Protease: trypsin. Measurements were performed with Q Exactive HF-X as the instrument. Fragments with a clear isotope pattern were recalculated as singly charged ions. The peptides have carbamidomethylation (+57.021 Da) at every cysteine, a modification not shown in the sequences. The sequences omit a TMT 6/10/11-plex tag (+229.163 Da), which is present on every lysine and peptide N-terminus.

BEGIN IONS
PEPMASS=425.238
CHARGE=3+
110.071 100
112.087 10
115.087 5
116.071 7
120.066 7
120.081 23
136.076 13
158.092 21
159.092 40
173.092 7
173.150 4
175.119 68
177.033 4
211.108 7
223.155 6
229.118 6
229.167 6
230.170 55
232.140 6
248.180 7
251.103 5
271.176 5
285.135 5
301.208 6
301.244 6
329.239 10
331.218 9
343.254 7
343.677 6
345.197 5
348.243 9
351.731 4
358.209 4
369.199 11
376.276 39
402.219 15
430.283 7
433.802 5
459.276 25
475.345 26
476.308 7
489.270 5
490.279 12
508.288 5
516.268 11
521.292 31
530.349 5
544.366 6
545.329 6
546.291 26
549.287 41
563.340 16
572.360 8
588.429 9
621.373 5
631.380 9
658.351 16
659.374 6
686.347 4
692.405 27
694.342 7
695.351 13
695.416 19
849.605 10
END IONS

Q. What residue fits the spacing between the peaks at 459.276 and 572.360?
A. That is a gap of 113.084, so it matches leucine or isoleucine (L/I) (residue mass 113.084).

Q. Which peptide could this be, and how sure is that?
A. TQLWFHGR - high

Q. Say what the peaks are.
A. Imm-H (110.071); y1 (175.119); whole tag (230.170); Imm-W (159.092); b2 (459.276); Imm-F (120.081); y1-NH3 (158.092); y4 (516.268); y3 (369.199); Imm-R-NH3 (112.087); b1 (331.218); b3 (572.360); y2 (232.140); a3 (544.366)

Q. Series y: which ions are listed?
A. y1, y2, y3 and y4.